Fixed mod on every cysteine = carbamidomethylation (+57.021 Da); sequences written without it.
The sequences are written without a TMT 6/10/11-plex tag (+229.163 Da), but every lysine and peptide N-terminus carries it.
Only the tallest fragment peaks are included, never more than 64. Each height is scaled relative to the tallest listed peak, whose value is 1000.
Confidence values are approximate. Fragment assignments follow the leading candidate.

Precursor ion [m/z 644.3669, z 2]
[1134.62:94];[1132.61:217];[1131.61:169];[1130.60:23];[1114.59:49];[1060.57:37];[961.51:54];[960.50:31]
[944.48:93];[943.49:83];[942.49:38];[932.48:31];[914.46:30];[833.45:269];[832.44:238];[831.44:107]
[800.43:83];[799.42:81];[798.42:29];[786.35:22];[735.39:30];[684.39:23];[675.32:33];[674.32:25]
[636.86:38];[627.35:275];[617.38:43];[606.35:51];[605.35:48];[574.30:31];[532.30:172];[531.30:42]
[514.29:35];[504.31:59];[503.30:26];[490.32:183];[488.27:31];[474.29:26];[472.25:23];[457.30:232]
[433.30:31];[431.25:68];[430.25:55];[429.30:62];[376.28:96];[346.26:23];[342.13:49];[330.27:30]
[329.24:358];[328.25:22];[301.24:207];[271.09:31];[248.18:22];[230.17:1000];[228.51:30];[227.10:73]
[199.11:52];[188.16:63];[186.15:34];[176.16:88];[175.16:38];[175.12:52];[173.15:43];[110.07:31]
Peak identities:
376.28: y1
490.32: y2
605.35: y3
831.44: y5
329.24: b1
457.30: b2
798.42: b5
301.24: a1
429.30: a2
342.13: int PED
230.17: cleaved tag
Matches:
- VQPEDNK [95%]
PTMs: only the fixed ones
Matched intensity: 41%
Backbone bonds with an ion: 5 of 6
Stretches of unproven order: P3-E4

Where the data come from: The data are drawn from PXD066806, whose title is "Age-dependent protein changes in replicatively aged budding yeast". Sample from Saccharomyces cerevisiae. Nuclei isolated with a kit, bead-beaten in urea buffer, reduced, alkylated, methanol/chloroform precipitated, trypsin digested, C18 desalted, TMT labelled and pooled; nano C18 LC, 2 h gradient, Q Exactive HF-X, HCD MS2. Experimental condition: strain: BY4743 (diploid); material: isolated nuclei. The protein sample was treated with trypsin for digestion.